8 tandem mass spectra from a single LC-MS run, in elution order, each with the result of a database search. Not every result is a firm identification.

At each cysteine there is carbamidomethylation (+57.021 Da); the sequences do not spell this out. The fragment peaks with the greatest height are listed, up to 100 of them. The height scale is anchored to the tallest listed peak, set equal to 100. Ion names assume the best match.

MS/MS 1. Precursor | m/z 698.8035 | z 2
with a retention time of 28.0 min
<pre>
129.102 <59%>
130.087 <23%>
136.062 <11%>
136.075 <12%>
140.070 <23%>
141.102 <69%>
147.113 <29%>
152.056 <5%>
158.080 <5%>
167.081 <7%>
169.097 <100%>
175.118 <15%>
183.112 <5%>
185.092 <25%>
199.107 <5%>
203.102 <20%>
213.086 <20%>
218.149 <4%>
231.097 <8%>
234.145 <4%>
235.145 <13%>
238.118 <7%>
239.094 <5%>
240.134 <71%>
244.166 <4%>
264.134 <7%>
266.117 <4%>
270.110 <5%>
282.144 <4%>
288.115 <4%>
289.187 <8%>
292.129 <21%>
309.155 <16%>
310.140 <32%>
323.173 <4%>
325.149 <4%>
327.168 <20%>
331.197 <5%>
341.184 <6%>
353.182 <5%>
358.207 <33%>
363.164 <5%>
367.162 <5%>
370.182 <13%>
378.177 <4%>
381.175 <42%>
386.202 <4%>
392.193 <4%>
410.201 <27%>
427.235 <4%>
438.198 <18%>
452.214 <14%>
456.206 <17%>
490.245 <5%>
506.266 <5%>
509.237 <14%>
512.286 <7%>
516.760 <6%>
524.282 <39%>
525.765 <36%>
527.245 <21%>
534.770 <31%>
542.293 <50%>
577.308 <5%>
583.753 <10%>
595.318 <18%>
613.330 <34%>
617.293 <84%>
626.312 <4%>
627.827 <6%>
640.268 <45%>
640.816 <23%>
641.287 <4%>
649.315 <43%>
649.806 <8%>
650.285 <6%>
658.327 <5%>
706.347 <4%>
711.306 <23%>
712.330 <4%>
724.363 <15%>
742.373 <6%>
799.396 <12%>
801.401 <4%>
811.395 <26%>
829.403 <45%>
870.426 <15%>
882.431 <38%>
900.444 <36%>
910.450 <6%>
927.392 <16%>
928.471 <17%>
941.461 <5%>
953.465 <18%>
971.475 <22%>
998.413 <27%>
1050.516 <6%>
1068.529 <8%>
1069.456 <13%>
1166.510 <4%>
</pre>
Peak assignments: 129.102 is y1-H2O+, 130.087 is y1-NH3+, 147.113 is y1+, 203.102 is a2+, 213.086 is b2-H2O+, 218.149 is y2+, 231.097 is b2+, 240.134 is int PAA, 289.187 is y3+, 310.140 is b3-H2O+, 327.168 is int PAAS, 341.184 is int TPAA, 358.207 is y4-H3PO4+, 381.175 is b4-H2O+, 452.214 is b5-H2O+, 456.206 is int PAASE, 527.245 is int PAASEA, 534.770 is y12-H3PO4++, 542.293 is y6-H3PO4+, 583.753 is y12++, 613.330 is y7-H3PO4+, 640.268 is y6+, 649.806 is precursor-H3PO4++, 711.306 is y7+, 742.373 is y8-H3PO4+, 829.403 is y9-H3PO4+, 900.444 is y10-H3PO4+, 927.392 is y9+, 971.475 is y11-H3PO4+, 998.413 is y10+, 1068.529 is y12-H3PO4+, 1069.456 is y11+, 1166.510 is y12+
Proposed sequence: ETPAASEAPSS[+79.9663]AAK
Estimated probability: 0.90
Runners-up: ETPAASEAPS[+79.9663]SAAK [0.10]
Mass error: +0.4 ppm | Residues the ladder does not order: E1-T2, S6-E7, P9-S11

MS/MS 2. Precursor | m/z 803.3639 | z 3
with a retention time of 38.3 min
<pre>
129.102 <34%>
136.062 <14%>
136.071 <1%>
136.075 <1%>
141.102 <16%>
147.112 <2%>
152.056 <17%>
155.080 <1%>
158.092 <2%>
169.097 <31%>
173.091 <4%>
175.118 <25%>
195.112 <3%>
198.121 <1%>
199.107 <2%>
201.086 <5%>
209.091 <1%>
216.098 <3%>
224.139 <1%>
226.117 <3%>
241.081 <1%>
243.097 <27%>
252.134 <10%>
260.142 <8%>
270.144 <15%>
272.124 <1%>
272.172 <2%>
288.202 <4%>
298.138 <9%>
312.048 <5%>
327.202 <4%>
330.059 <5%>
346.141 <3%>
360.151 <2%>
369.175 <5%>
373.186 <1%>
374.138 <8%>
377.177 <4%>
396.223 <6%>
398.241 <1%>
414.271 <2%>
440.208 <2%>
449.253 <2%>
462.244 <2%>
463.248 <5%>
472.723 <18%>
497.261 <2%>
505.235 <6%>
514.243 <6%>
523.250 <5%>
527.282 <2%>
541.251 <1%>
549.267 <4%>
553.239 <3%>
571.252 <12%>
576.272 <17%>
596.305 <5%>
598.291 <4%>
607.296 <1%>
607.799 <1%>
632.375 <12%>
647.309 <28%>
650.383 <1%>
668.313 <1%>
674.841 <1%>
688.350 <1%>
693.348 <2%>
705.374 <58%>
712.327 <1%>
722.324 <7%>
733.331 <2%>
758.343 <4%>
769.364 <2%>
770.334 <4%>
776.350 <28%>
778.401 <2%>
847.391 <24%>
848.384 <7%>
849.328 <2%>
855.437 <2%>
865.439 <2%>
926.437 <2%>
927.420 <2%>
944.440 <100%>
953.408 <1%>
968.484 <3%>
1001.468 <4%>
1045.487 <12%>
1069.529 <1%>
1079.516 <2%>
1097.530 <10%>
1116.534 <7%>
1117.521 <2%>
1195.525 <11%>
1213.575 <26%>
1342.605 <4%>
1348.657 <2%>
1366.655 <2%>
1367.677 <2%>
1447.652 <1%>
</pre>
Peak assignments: 141.102 is int PA-CO, 155.080 is int AT-H2O, 158.092 is y1-NH3+, 169.097 is int PA, 173.091 is int AT, 175.118 is y1+, 199.107 is int PT, 201.086 is int AE, 216.098 is int QS, 243.097 is b2+, 252.134 is int PAT-H2O, 260.142 is int MK, 270.144 is int PAT, 272.124 is int AEA, 298.138 is int AEP, 327.202 is int PTK, 346.141 is a3+, 360.151 is y3-NH3+, 369.175 is int AEPA, 374.138 is b3+, 377.177 is y3+, 398.241 is int PTKA, 472.723 is y9++, 505.235 is y4+, 514.243 is y10-H2O++, 523.250 is y10++, 527.282 is int PTKAE, 549.267 is b10-H3PO4++, 571.252 is b5-H3PO4+, 576.272 is y5+, 598.291 is y12-H2O++, 607.296 is y12++, 607.799 is y12++ isotope, 647.309 is y6+, 668.313 is b6-H3PO4+, 758.343 is y7-H2O+, 776.350 is y7+, 847.391 is y8+, 849.328 is b7-H2O+, 926.437 is y9-H2O+, 927.420 is y9-NH3+, 944.440 is y9+, 968.484 is b9-H3PO4+, 1045.487 is y10+, 1097.530 is b10-H3PO4+, 1116.534 is y11+, 1213.575 is y12+, 1342.605 is y13+, 1366.655 is b13-H3PO4+
Proposed sequence: [+42.0106]-AEMKS[+79.9663]PTKAEPATPAEAAQSDR
Estimated probability: 0.95
Runners-up: none
Mass error: -1.2 ppm | Residues the ladder does not order: A1-E2, K4-A9, S20-D21

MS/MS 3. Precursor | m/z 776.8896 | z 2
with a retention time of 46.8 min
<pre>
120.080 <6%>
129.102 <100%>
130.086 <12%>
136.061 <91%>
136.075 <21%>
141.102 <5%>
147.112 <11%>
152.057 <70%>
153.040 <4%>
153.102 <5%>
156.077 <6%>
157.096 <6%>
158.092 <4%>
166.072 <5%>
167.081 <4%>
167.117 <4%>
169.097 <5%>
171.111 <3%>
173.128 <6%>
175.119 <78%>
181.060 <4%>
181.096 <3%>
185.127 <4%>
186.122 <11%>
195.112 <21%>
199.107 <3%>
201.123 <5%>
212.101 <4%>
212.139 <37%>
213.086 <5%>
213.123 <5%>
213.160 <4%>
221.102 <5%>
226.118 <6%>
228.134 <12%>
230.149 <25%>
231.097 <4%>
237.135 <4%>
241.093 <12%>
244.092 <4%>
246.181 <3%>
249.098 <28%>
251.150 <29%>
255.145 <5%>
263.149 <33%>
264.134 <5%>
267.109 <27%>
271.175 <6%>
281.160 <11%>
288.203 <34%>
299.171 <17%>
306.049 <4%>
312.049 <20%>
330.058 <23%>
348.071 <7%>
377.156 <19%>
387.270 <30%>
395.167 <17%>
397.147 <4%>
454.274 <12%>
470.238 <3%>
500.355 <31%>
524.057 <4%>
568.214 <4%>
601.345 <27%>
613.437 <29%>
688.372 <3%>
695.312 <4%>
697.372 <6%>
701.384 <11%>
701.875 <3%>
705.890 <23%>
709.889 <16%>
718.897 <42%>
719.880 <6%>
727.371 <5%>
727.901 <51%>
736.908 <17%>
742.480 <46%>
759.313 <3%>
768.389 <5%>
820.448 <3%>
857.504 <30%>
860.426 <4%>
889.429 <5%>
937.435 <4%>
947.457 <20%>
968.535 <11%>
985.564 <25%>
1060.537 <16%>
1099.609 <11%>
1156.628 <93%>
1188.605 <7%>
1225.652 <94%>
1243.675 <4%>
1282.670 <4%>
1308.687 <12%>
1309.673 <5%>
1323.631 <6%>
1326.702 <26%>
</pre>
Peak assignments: 158.092 is y1-NH3+, 175.119 is y1+, 212.139 is b2-H2O+, 213.123 is b2-NH3+, 213.160 is int LV, 230.149 is b2+, 244.092 is int QD, 271.175 is y2-NH3+, 288.203 is y2+, 299.171 is b3-H3PO4+, 387.270 is y3+, 397.147 is b3+, 470.238 is b5-H3PO4+, 500.355 is y4+, 568.214 is b5+, 613.437 is y5+, 727.901 is precursor-H3PO4++, 742.480 is y6+, 857.504 is y7+, 968.535 is y8-NH3+, 985.564 is y8+, 1099.609 is y9+, 1156.628 is y10+, 1225.652 is y11-H3PO4+, 1323.631 is y11+, 1326.702 is y12-H3PO4+
Proposed sequence: KTS[+79.9663]GNQDEILVIR
Estimated probability: 0.99
Runners-up: none
Mass error: -0.7 ppm | Residues the ladder does not order: K1-T2

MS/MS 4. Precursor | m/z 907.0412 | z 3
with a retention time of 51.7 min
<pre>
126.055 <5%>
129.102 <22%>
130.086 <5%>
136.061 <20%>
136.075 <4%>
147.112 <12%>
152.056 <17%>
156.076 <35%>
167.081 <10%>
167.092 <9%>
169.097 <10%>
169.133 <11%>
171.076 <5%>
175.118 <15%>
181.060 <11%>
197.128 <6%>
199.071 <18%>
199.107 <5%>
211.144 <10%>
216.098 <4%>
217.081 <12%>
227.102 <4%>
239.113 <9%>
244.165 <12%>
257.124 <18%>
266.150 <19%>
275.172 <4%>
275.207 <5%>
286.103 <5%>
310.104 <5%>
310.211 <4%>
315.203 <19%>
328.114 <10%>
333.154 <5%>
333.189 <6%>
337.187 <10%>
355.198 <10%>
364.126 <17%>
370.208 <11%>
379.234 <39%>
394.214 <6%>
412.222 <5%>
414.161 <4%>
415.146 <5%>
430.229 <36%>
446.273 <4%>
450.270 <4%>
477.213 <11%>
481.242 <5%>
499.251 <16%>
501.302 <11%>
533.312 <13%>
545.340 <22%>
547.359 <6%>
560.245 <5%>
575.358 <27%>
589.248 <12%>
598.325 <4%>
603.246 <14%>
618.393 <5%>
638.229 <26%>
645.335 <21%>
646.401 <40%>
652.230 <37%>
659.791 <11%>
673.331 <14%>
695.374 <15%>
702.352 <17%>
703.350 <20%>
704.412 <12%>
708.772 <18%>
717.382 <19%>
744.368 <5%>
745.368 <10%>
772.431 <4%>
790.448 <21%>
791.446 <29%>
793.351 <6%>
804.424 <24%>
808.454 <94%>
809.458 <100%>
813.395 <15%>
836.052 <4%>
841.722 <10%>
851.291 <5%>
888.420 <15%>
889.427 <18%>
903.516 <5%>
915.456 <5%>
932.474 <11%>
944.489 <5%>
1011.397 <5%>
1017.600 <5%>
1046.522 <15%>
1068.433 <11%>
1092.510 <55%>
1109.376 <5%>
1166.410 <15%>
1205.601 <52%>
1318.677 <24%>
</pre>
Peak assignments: 175.118 is y1+, 333.189 is y3+, 446.273 is y4+, 545.340 is y5+, 652.230 is b11-H3PO4++, 708.772 is b12-H3PO4++, 717.382 is y7+, 804.424 is y8+, 851.291 is b7-H3PO4+, 915.456 is y9-NH3+, 932.474 is y9+, 1092.510 is y10+, 1109.376 is b9-H3PO4+, 1166.410 is b10-H3PO4+, 1205.601 is y11+, 1318.677 is y12+
Proposed sequence: S[+79.9663]RS[+79.9663]VEDDEEGHLICQSGDVLSAR
Estimated probability: 0.99
Runners-up: none
Mass error: +0.9 ppm | Residues the ladder does not order: S1-H11, G17-D18, S21-A22

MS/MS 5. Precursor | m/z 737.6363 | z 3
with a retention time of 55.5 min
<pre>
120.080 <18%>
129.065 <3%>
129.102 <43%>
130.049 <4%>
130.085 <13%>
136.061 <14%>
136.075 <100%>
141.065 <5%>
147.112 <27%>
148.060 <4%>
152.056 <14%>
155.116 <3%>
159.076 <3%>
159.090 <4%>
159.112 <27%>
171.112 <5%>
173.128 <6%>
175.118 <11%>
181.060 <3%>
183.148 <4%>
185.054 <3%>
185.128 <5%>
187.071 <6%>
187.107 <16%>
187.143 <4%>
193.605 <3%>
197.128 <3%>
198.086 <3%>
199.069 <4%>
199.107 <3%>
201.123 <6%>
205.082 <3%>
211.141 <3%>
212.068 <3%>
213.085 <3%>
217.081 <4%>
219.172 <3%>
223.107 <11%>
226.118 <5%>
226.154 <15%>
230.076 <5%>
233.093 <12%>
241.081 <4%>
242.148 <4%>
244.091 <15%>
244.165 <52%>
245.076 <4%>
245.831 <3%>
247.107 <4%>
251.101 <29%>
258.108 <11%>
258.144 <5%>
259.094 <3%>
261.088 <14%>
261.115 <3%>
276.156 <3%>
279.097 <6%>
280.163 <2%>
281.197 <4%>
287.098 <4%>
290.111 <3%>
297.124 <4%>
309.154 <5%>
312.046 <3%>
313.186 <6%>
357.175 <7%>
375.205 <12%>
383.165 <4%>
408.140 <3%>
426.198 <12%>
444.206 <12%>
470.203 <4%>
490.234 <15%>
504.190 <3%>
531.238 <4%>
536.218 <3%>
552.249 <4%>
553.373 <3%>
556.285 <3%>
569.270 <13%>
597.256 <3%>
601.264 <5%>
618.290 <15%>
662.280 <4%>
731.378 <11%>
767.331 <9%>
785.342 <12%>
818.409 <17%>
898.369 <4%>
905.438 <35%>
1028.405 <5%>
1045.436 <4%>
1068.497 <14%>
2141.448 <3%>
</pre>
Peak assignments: 129.102 is y1-H2O+, 130.085 is y1-NH3+, 136.075 is imm(Y), 147.112 is y1+, 159.112 is a2+, 171.112 is int VA, 173.128 is int SL-CO, 187.107 is b2+, 199.069 is int SE-H2O, 201.123 is int SL, 217.081 is int SE, 223.107 is int YS-CO, 226.154 is y2-H2O+, 233.093 is int EM-CO, 242.148 is int LQ, 244.091 is int QD, 244.165 is y2+, 251.101 is int YS, 258.144 is b3+, 261.088 is int EM, 357.175 is int LQD, 375.205 is y3+, 444.206 is int SLQD, 490.234 is y4+, 569.270 is b6-H3PO4+, 601.264 is y5-NH3+, 618.290 is y5+, 731.378 is y6+, 785.342 is b8-H3PO4+, 818.409 is y7+, 905.438 is y8+, 1045.436 is b10-H3PO4+, 1068.497 is y9+
Proposed sequence: SVAS[+79.9663]NQSEMEYSSLQDMPK
Estimated probability: 0.80
Runners-up: SVASNQS[+79.9663]EMEYSSLQDMPK [0.20]

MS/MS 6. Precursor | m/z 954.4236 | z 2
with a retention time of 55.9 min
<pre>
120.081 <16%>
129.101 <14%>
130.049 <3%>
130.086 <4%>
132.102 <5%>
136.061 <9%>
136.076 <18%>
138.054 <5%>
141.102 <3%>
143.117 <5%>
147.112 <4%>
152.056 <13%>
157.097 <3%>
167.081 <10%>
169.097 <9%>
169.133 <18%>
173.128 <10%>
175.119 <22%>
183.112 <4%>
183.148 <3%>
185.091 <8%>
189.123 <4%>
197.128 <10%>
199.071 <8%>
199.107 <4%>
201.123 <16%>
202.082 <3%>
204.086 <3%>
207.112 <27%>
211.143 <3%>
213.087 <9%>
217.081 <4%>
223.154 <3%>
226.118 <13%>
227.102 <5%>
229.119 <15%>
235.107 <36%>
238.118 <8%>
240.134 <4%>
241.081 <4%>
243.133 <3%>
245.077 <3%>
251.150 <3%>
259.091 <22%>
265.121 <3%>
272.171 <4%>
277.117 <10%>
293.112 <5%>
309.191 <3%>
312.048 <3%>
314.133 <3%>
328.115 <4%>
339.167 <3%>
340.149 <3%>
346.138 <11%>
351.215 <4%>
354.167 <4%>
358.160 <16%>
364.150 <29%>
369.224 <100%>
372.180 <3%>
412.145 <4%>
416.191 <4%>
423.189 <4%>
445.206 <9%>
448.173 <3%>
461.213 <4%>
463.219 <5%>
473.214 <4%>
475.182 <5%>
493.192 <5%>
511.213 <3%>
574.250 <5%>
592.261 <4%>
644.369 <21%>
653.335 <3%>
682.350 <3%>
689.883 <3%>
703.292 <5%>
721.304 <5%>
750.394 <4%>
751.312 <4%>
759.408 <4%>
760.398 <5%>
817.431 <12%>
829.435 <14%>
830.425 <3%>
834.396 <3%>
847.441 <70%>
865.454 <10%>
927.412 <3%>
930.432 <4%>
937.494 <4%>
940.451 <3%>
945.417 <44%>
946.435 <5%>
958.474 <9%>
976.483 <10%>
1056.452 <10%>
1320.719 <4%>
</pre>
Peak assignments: 120.081 is imm(F), 175.119 is y1+, 199.107 is int EP-CO, 201.123 is int EV-CO, 202.082 is int NS, 207.112 is a2+, 227.102 is int EP, 229.119 is int EV, 235.107 is b2+, 241.081 is int EE-H2O, 243.133 is int EI, 259.091 is int EE, 272.171 is y2+, 277.117 is int FE, 340.149 is int EVE-H2O, 346.138 is b3-H2O+, 351.215 is y3-H2O+, 358.160 is int EVE, 364.150 is b3+, 369.224 is y3+, 445.206 is b4-H2O+, 463.219 is b4+, 473.214 is y8++, 574.250 is b5-H2O+, 592.261 is b5+, 653.335 is y6-H3PO4+, 703.292 is b6-H2O+, 721.304 is b6+, 750.394 is y7-H3PO4+, 751.312 is y6+, 847.441 is y8-H3PO4+, 927.412 is y8-H2O+, 945.417 is y8+, 976.483 is y9-H3PO4+, 1056.452 is y9-H2O+
Proposed sequence: SFEVEEIEPPNST[+79.9663]PPR
Estimated probability: 0.80
Runners-up: SFEVEEIEPPNS[+79.9663]TPPR [0.20]

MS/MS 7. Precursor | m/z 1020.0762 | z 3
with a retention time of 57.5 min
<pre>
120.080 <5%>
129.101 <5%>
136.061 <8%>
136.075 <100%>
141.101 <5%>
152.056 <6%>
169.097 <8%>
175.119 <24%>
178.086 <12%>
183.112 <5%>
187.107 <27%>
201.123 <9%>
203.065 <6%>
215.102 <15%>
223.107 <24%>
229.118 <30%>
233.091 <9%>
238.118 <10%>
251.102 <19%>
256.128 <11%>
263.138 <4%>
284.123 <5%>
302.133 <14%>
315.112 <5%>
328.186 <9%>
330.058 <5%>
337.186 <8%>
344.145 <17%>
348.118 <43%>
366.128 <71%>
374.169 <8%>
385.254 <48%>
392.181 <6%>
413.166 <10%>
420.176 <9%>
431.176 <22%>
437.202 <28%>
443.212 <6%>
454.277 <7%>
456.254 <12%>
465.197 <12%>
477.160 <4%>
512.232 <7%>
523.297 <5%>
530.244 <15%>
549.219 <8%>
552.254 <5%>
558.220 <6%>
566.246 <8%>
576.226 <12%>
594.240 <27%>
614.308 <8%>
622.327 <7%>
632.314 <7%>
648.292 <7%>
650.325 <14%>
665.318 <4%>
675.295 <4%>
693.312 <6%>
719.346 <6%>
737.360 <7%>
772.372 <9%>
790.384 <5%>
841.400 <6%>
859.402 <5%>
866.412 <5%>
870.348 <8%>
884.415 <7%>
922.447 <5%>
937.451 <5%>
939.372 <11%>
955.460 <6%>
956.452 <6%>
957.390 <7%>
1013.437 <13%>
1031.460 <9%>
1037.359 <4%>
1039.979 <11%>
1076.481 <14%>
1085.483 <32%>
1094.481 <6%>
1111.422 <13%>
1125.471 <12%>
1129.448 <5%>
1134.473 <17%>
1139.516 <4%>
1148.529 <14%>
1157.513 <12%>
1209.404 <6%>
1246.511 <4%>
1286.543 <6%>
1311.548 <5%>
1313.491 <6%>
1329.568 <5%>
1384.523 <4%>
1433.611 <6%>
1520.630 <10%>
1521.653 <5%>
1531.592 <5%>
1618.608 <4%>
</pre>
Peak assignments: 120.080 is imm(F), 136.075 is imm(Y), 141.101 is int PA-CO, 169.097 is int PA, 175.119 is y1+, 183.112 is int VT-H2O, 187.107 is int SV, 201.123 is int VT, 203.065 is int SD, 215.102 is int DV, 223.107 is a2+, 229.118 is int VE, 233.091 is b2-H2O+, 238.118 is int PAS-H2O, 251.102 is b2+, 256.128 is int PAS, 284.123 is int SDV-H2O, 302.133 is int SDV, 328.186 is int VEV, 344.145 is int DVE, 348.118 is b3-H2O+, 366.128 is b3+, 385.254 is y3+, 431.176 is int SDVE, 437.202 is a4+, 443.212 is int DVEV, 454.277 is y4-H3PO4+, 465.197 is b4+, 552.254 is y4+, 566.246 is a5+, 576.226 is b5-H2O+, 594.240 is b5+, 614.308 is y5-H3PO4+, 675.295 is b6-H2O+, 693.312 is b6+, 772.372 is y7-H3PO4+, 870.348 is y7+, 939.372 is y8-H3PO4+, 957.390 is y18-H3PO4++, 1037.359 is y8+, 1111.422 is y10-H3PO4+, 1134.473 is y22-H3PO4++, 1148.529 is b11+, 1209.404 is y10+, 1313.491 is y12-H3PO4+, 1384.523 is y13-H3PO4+, 1531.592 is y14-H3PO4+, 1618.608 is y15-H3PO4+
Proposed sequence: YSDVEVPASVTGHSFASDGDS[+79.9663]GTCS[+79.9663]PLR
Estimated probability: 0.75
Runners-up: YSDVEVPASVTGHSFAS[+79.9663]DGDSGTCS[+79.9663]PLR [0.20]

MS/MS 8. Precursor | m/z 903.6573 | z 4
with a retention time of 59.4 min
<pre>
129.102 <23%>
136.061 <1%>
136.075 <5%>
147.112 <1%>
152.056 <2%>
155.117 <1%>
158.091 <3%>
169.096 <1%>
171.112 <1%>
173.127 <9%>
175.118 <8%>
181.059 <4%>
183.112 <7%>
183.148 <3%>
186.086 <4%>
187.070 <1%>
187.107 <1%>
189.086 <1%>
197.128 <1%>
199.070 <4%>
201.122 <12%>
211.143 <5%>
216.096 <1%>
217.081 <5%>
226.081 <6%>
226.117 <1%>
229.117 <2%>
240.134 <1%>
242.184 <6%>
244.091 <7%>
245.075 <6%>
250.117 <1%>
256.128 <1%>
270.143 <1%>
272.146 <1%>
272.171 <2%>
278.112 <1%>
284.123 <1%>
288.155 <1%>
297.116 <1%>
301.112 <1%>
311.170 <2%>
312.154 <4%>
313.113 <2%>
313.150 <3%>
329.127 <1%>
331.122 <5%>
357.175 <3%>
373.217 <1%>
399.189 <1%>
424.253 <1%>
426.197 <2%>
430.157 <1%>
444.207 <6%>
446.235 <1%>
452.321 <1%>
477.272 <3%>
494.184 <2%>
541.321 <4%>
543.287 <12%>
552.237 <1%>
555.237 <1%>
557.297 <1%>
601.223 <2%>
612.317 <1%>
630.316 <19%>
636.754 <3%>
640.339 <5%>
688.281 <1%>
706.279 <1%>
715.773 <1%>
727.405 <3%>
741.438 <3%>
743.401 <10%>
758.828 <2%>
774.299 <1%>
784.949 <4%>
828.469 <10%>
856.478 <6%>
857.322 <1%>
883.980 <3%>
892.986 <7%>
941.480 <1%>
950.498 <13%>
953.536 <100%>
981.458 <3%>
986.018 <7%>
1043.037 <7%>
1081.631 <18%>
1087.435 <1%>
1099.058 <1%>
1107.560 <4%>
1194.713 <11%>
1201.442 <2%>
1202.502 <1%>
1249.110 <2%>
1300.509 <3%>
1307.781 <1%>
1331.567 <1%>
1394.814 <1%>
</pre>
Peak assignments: 136.075 is imm(Y), 158.091 is y1-NH3+, 169.096 is int PA, 173.127 is a2+, 175.118 is y1+, 183.112 is b2-H2O+, 183.148 is int PL-CO, 186.086 is int NA, 187.070 is int AD, 189.086 is int SE-CO, 199.070 is int SE-H2O, 201.122 is b2+, 211.143 is int PL, 216.096 is int EN-CO, 217.081 is int SE, 226.081 is int EN-H2O, 229.117 is int VE, 240.134 is int PAA, 242.184 is int LK, 244.091 is int EN, 245.075 is int DE, 250.117 is int NY-CO, 256.128 is int SPA, 270.143 is int SSI-H2O, 272.146 is y5++, 278.112 is int NY, 288.155 is int SSI, 301.112 is int NAD, 312.154 is b3-H2O+, 313.113 is int SEN-H2O, 331.122 is int SEN, 426.197 is b4-H2O+, 430.157 is int ENAD, 444.207 is b4+, 446.235 is y4+, 452.321 is int ILKP, 477.272 is y9++, 494.184 is int SENY, 541.321 is y10++, 543.287 is y5+, 601.223 is b10-H3PO4++, 630.316 is y6+, 741.438 is y14++, 743.401 is y7+, 784.949 is y15++, 828.469 is y16++, 856.478 is y8+, 883.980 is y17-H2O++, 892.986 is y17++, 950.498 is y18++, 953.536 is y9+, 986.018 is y19++, 1043.037 is y20++, 1081.631 is y10+, 1107.560 is y21++, 1194.713 is y11+, 1201.442 is b10-H3PO4+, 1249.110 is y24-H3PO4++, 1300.509 is b11-H3PO4+
Proposed sequence: ISENYS[+79.9663]DKS[+79.9663]DVENADESSSSILKPLISPAAER
Estimated probability: 0.80
Runners-up: ISENY[+79.9663]SDKS[+79.9663]DVENADESSSSILKPLISPAAER [0.10]

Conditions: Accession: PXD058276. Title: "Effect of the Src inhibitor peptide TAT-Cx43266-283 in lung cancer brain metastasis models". The sample derives from Mus musculus. Conditions of this sample: extract: phosphopeptides (titanium dioxide enrichment). Enzyme: trypsin. Which instrument? Q Exactive.